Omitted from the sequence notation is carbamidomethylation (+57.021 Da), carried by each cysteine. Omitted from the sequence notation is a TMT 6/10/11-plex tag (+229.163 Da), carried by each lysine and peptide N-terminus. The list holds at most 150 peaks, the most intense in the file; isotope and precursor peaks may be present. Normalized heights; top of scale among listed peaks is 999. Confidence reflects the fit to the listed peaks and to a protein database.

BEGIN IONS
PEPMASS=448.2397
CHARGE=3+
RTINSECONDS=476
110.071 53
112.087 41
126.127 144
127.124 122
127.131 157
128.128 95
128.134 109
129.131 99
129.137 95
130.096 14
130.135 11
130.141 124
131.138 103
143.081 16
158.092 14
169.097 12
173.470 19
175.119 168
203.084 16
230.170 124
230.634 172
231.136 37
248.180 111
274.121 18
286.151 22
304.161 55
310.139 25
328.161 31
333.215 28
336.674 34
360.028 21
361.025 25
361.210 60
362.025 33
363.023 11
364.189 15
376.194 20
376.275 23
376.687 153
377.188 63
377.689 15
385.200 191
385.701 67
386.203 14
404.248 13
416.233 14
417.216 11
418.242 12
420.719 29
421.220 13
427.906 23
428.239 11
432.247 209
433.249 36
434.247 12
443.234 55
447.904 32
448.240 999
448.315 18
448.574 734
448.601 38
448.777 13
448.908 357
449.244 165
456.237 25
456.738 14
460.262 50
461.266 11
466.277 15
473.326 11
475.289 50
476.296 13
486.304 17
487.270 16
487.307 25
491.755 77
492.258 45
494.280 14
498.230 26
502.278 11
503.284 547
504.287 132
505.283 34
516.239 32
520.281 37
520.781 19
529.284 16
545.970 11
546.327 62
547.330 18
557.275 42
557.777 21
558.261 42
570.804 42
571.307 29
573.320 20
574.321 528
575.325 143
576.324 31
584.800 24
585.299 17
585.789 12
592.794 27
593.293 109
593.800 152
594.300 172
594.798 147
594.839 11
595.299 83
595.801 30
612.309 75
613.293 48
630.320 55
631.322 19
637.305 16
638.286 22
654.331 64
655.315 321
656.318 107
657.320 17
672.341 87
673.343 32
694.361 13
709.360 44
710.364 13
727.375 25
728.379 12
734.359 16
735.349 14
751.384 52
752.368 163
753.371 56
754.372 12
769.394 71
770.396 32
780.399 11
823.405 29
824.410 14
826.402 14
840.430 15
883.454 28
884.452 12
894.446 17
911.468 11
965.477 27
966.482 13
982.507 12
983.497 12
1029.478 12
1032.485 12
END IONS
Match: MAAAPPDRER - very high
Modifications: only the fixed ones | Elemental formula: C53[13C]4H96N17[15N]O17S | Calculated monoisotopic mass: 1341.7026 Da | Precursor error: -4.0 ppm | Bond coverage: 8 of 9 | Protein match: Putative calcium ion binding protein (CTHT_0009800, G0S0F1) | Position in protein: 83-92 | Order taken from the database: P6-D7
Matched peaks: 175.119 (y1), 304.161 (y2), 460.262 (y3), 230.634 (y3²⁺), 672.341 (y5), 336.674 (y5²⁺), 769.394 (y6), 385.200 (y6²⁺), 840.430 (y7), 420.719 (y7²⁺), 911.468 (y8), 456.237 (y8²⁺), 982.507 (y9), 491.755 (y9²⁺), 361.210 (b1), 432.247 (b2), 503.284 (b3), 574.321 (b4), 883.454 (b7), 520.281 (b8²⁺), 584.800 (b9²⁺), 158.092 (y1-NH3), 286.151 (y2-H2O), 443.234 (y3-NH3), 557.275 (y4-H2O), 558.261 (y4-NH3), 654.331 (y5-H2O), 655.315 (y5-NH3), 328.161 (y5-NH3²⁺), 751.384 (y6-H2O), 752.368 (y6-NH3), 376.194 (y6-H2O²⁺), 376.687 (y6-NH3²⁺), 823.405 (y7-NH3), 894.446 (y8-NH3), 965.477 (y9-NH3), 333.215 (a1), 404.248 (a2), 475.289 (a3), 546.327 (a4), 448.240 (p³⁺), 143.081 (internal AA), 169.097 (internal AP), 310.139 (internal PPD), 498.230 (internal PDRE), 112.087 (R-NH3 immonium), 230.170 (whole tag), 126.127 (reporter), 127.124 (reporter), 127.131 (reporter), 128.128 (reporter), 128.134 (reporter), 129.131 (reporter), 129.137 (reporter), 130.135 (reporter), 130.141 (reporter), 131.138 (reporter), 231.136 (y3²⁺ isotope), 377.188 (y6-NH3²⁺ isotope), 377.689 (y6-NH3²⁺ 2nd isotope), 385.701 (y6²⁺ isotope), 386.203 (y6²⁺ 2nd isotope), 421.220 (y7²⁺ isotope), 433.249 (b2 isotope), 448.574 (p³⁺ isotope), 448.908 (p³⁺ 2nd isotope), 449.244 (p³⁺ 3rd isotope), 456.738 (y8²⁺ isotope), 461.266 (y3 isotope), 476.296 (a3 isotope), 492.258 (y9²⁺ isotope), 504.287 (b3 isotope), 520.781 (b8²⁺ isotope), 547.330 (a4 isotope), 575.325 (b4 isotope), 576.324 (b4 2nd isotope), 585.299 (b9²⁺ isotope), 656.318 (y5-NH3 isotope), 657.320 (y5-NH3 2nd isotope), 673.343 (y5 isotope), 753.371 (y6-NH3 isotope), 754.372 (y6-NH3 2nd isotope), 770.396 (y6 isotope), 824.410 (y7-NH3 isotope), 884.452 (b7 isotope), 966.482 (y9-NH3 isotope)

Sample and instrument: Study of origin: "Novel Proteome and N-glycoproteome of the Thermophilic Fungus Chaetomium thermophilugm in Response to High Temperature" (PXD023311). The analysed material came from Thermochaetoides thermophila. Experimental condition: strain: CGMCC 3.17990; material: mycelium; medium: CCM medium; time: 3 days growth; temperature: 30, 50 and 55 °C mixed in one TMT set; fraction: 14. Digestion: trypsin. MS2 spectra: HCD, acquired on Q Exactive Plus.